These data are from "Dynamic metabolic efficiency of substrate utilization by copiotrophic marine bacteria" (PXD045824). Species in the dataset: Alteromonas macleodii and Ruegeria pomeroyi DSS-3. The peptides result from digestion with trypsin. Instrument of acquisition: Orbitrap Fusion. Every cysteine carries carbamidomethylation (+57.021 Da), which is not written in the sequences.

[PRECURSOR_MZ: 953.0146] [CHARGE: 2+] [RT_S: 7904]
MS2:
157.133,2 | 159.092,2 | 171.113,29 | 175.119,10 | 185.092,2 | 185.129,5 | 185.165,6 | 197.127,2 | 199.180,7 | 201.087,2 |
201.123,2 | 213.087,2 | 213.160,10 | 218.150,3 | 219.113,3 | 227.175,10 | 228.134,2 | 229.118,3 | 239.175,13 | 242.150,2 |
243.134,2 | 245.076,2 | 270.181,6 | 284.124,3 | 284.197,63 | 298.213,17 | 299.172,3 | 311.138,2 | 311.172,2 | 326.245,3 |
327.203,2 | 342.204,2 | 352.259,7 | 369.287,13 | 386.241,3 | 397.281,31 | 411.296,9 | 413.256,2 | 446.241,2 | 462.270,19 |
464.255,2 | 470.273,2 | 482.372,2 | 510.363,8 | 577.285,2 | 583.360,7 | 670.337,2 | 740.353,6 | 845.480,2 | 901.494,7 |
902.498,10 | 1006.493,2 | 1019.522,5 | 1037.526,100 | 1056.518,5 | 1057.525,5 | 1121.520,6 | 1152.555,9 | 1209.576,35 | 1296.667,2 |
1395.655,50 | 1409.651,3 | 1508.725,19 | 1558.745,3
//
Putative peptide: VALLIWGDPSLYDSSLR
Certainty: 90%
PTMs: none | Precursor mass error: +5.4 ppm | Protein match: Precorrin-6A synthase [deacetylating] (cobF, Q5LPH4) | Location: 103-119 | Protein's organism: Ruegeria pomeroyi | Observed mass: 1904.015 Da
Peak assignments: y1 at 175.119; y4 at 462.270; y6 at 740.353; y9 at 1037.526; y10 at 1152.555; y11 at 1209.576; y12 at 1395.655; y13 at 1508.725; b2 at 171.113; b3 at 284.197; b4 at 397.281; b5 at 510.363; y9-18 at 1019.522; a4 at 369.287; a5 at 482.372; AL-28 internal at 157.133; PS internal at 185.092; AL internal at 185.129; LL-28 internal at 199.180; SL internal at 201.123; DP internal at 213.087; LL internal at 227.175; ALL internal at 298.213; ALLI internal at 411.296; LIW internal at 413.256; LIWG internal at 470.273; immonium W at 159.092